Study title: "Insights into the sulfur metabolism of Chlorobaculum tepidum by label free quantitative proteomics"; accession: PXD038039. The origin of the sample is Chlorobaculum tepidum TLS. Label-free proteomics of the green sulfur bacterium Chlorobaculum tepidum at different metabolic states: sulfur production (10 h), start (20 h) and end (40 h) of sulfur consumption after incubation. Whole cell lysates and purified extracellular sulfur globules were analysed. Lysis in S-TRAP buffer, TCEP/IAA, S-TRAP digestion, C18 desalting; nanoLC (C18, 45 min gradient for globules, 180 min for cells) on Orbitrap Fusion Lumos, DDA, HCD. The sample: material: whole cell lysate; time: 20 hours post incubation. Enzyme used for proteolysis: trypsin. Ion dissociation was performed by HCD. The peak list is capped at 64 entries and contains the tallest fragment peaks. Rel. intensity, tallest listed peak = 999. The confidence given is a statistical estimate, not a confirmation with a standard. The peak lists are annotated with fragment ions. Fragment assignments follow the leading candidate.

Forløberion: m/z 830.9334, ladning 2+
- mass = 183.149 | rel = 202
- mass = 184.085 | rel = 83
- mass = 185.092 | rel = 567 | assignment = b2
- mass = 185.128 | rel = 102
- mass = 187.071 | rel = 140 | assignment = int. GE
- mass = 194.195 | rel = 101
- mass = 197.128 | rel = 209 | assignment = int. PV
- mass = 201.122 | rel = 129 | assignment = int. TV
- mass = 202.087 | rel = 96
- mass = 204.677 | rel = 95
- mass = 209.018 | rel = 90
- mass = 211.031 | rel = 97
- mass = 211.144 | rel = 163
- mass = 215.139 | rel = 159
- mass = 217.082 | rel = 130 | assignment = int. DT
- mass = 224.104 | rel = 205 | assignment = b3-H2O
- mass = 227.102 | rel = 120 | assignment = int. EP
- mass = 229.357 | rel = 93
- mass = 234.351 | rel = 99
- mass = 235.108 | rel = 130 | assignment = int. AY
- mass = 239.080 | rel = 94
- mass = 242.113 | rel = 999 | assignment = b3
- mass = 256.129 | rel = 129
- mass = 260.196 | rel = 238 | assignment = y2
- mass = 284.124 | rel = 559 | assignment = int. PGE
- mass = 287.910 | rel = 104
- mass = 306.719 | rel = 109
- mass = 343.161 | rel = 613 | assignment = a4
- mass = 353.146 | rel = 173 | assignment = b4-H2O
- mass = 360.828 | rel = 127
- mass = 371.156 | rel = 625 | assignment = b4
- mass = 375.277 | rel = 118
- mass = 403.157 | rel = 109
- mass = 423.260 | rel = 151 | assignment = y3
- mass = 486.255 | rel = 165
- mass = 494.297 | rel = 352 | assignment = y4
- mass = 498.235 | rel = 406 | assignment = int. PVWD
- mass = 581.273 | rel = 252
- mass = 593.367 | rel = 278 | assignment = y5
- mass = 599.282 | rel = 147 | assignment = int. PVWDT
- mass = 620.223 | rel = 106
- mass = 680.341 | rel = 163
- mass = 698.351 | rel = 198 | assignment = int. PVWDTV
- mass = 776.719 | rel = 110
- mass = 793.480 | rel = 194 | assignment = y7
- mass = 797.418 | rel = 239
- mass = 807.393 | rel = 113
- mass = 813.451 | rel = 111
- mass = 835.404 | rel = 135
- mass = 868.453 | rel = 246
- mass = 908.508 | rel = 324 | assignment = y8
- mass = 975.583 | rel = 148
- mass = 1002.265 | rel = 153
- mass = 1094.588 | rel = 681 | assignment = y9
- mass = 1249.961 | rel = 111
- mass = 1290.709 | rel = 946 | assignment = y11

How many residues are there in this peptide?
15 amino acid residues.

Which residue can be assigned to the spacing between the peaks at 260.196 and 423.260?
With a residue mass of 163.063, tyrosine (Y) matches the gap of 163.064.

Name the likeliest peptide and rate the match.
* SPGEPVWDTVVAYLK (99%)